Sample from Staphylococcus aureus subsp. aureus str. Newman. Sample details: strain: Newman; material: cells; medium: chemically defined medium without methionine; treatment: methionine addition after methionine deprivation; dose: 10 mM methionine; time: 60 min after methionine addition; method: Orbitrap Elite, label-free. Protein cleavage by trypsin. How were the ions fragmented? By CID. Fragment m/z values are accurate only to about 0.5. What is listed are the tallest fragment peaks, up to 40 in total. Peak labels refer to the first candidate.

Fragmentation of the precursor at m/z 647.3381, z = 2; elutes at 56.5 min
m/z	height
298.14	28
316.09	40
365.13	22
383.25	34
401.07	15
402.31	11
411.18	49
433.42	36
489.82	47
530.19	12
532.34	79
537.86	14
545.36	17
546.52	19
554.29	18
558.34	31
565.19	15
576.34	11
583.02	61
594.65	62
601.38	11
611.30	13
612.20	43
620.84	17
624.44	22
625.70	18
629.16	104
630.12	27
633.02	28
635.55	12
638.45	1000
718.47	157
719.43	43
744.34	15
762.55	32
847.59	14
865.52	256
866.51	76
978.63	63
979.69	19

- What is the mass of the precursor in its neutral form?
  By the relation M = (m/z − 1.00728) × 2, M is 1292.662 Da.

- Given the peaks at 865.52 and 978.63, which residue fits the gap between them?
  Taking the difference yields 113.11, in agreement with leucine or isoleucine (L/I), residue mass 113.08.

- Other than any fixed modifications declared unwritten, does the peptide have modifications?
  None to report.

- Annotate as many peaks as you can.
  y4 433.42
y5 +V 532.34
y7 +AD 718.47
y8 +F 865.52
y9 +I 978.63
y9^2 489.82
y11^2 +GE 583.02
b3 +EGE 316.09
b7 762.55
b3-H2O 298.14
b4-H2O 411.18
b5-H2O 558.34
b6-H2O 629.16
prec-H2O^2 638.45
b6-H2O iso1 630.12
y7 iso1 719.43
y8 iso1 866.51
y9 iso1 979.69

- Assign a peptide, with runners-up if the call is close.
  EGEIFADVTGKK
Match probability: 99%
Runners-up: nothing close

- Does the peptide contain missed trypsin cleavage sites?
  Yes, 1: after K11.

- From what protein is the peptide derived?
  YlxR family protein (G0X02_06765, A0A6G4IU51), residues 31 to 42 (shared; other genes: 5).